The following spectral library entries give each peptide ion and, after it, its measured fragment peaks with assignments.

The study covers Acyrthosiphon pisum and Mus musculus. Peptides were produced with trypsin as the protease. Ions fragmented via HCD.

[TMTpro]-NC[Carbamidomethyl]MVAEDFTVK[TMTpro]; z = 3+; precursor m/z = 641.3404
110.0713(47)
116.0165(7)
120.0808(100) [imm. F]
136.0758(78)
143.1180(11)
159.0918(7)
171.1129(9)
173.0923(11)
173.1286(11)
175.1190(20)
178.0534(21)
181.0973(14)
183.1129(6)
183.1494(6)
200.1395(9)
201.0871(10)
201.1234(6)
205.0973(8)
210.0255(18)
219.1493(9)
221.1286(9)
228.1345(8)
230.1704(18)
235.1079(6)
242.1500(7)
245.0771(7)
290.1481(10)
292.1295(41)
304.1658(7)
305.2147(38) [intact tag]
316.1143(10) [int(AED)]
318.1814(10)
355.6682(10)
388.2883(53)
391.1978(7)
405.2018(9)
405.3143(8)
419.2578(12) [b1]
451.3204(97) [y1]
461.3043(12)
488.2794(7)
504.3468(21)
532.3422(9)
550.3886(37) [y2]
575.3842(46)
579.2884(57) [b2]
582.3610(10)
596.3736(9)
613.3995(7)
651.4366(28) [y3]
667.4100(8)
682.3337(11) [a3]
710.3290(59) [b3]
724.4316(18)
738.4461(12)
745.4897(12)
781.4000(6) [a4]
795.4668(15)
798.5059(7) [y4]
809.3966(35) [b4]
866.5029(13)
880.4344(15) [b5]
892.5616(9)
1124.5042(18) [b7]
Est. probability: 0.99

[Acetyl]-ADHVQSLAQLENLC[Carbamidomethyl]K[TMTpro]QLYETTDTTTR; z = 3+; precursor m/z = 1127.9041
110.0689(1)
110.0714(53) [imm. H]
175.1192(8) [y1]
200.1033(2) [int(AQ)]
209.1401(4) [int(HV-CO)]
225.0987(6) [int(DH-CO)]
228.1347(1) [int(VQ)]
230.1707(8)
236.0671(2)
237.1351(4) [int(HV)]
253.0938(5) [int(DH)]
259.1406(1) [y2-NH3]
276.1673(2) [y2]
305.2151(3) [intact tag]
313.1880(1) [int(LAQ)]
320.1361(2)
338.1466(32) [a3]
347.1834(2)
348.1311(4) [b3-H2O]
352.1626(3) [int(DHV)]
365.1950(1) [int(HVQ)]
366.1414(100) [b3]
377.2152(3) [y3]
388.2889(2)
400.2202(2) [int(QSLA)]
419.2047(2)
434.2373(1)
437.2155(12) [a4]
447.2000(3) [b4-H2O]
465.2103(46) [b4]
478.2632(28) [y4]
480.2215(1) [int(DHVQ)]
482.2372(4)
565.2752(3) [a5]
575.2570(2) [b5-H2O]
593.2679(23) [b5]
652.3051(2) [a6]
662.2910(13) [b6-H2O]
680.3017(13) [b6]
694.3391(4) [y6]
747.3804(1)
765.3907(2) [a7]
775.3758(11) [b7-H2O]
793.3864(4) [b7]
795.3868(10) [y7]
864.4235(7) [b8]
880.9738(2) [y12^2]
924.4294(6) [y8]
960.9891(3) [y13^2]
992.4820(4) [b9]
1017.5317(2) [y14^2]
1052.2151(2)
1074.5526(4) [y15^2]
1087.4923(7) [y9]
1105.5647(2) [b10]
1122.2344(2) [precursor-NH3^3]
1139.0737(3) [y16^2]
1195.6154(3) [y17^2]
1200.5770(3) [y10]
1251.1362(1) [y18-NH3^2]
1259.6459(2) [y18^2]
1260.1467(3) [y18^2 isotope]
1295.1639(3) [y19^2]
1295.6652(5) [y19^2 isotope]
Est. probability: 0.99

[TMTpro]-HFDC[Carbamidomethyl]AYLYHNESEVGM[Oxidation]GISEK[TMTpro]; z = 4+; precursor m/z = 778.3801
110.0713(18) [imm. H]
120.0808(6) [imm. F]
124.0394(6)
136.0757(7) [imm. Y]
143.1179(10)
175.1190(5)
178.0533(8)
188.0376(3)
189.0871(4) [int(ES-CO)]
205.0643(11) [int(GM[Oxidation])]
210.0255(5)
217.0821(3) [int(ES)]
230.1704(8)
262.0859(7) [int(GM[Oxidation]G)]
305.2147(7) [intact tag]
352.6884(5) [b3^2]
387.1995(3)
388.2885(4)
422.7177(5)
432.7037(7) [b4^2]
442.2740(8) [b1]
451.3205(37) [y1]
468.2224(13) [b5^2]
535.7570(5)
549.7541(10) [b6^2]
562.3528(4) [y2-H2O]
580.3632(22) [y2]
585.6030(3) [b11^3]
606.2965(7) [b7^2]
649.3850(6) [y3-H2O]
651.6237(5)
657.6276(6) [b13^3]
666.3925(5)
667.3951(100) [y3]
704.3693(10) [b3]
742.3608(4)
756.3557(7) [b9^2]
780.4791(4) [y4]
784.7067(3)
810.4329(3)
813.3788(11) [b10^2]
837.5007(9) [y5]
863.9026(3)
864.4021(5) [b4]
877.9005(15) [b11^2]
912.4117(7) [b12-H2O^2]
921.4166(10) [b12^2]
935.4355(6) [b5]
971.9402(8)
976.9326(14) [b13-H2O^2]
985.9379(30) [b13^2]
996.5276(3)
997.5323(3)
1021.4747(4)
1026.9659(3) [b14-NH3^2]
1035.4719(11) [b14^2]
1054.9786(4) [b15-H2O^2]
1063.9833(19) [b15^2]
1098.5004(10) [b6]
1166.0114(4) [b17^2]
1211.5859(12) [b7]
1374.6486(13) [b8]
1399.6772(4)
1400.6779(6)
Est. probability: 0.99

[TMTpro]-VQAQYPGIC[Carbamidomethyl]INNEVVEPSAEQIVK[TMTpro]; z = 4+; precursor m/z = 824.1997
110.0713(11)
120.0808(7)
122.0965(4)
136.0757(36) [imm. Y]
155.0815(9) [int(PG)]
167.0813(5) [int(PS-H2O)]
185.0917(5) [int(PS)]
200.1031(4) [int(QA)]
229.0931(4) [int(NN)]
230.1704(8)
238.1188(7) [int(PSA-H2O)]
240.1709(8)
246.1274(4)
256.1295(6) [int(PSA)]
258.1087(4) [int(EQ)]
263.6693(5)
266.6746(4)
268.1659(5) [int(PGI)]
302.1933(6)
305.2147(6) [intact tag]
337.1873(7)
343.1614(4) [int(NEV)]
358.1360(8) [int(NNE)]
366.2226(5)
367.1615(5)
385.1721(13) [int(EPSA)]
388.2884(4)
402.1987(5)
404.2833(17) [b1]
428.1968(9) [int(PGIC[Carbamidomethyl])]
428.2622(8)
447.7545(6)
451.3206(67) [y1]
457.2061(4) [int(NNEV)]
496.2034(4)
513.2311(16) [int(PSAEQ)]
526.3313(4)
532.3423(22) [b2]
541.2805(4) [int(PGIC[Carbamidomethyl]I)]
550.3890(100) [y2]
588.3520(7) [y8^2]
603.3795(19) [b3]
620.4069(4)
626.3154(6) [int(PSAEQI)]
631.2515(6)
655.3241(5) [int(PGIC[Carbamidomethyl]IN)]
663.4734(29) [y3]
703.4434(7) [a4]
731.4377(77) [b4]
774.5060(5) [y4-NH3]
791.5320(11) [y4]
866.5068(12) [a5]
881.3831(5)
894.5015(86) [b5]
896.9567(8)
898.4089(9)
920.5748(6) [y5]
985.5075(4)
997.4781(6)
1048.5764(10) [b7]
1161.6606(12) [b8]
1175.6971(13) [y8]
1225.5903(4)
1226.5901(5)
Est. probability: 0.99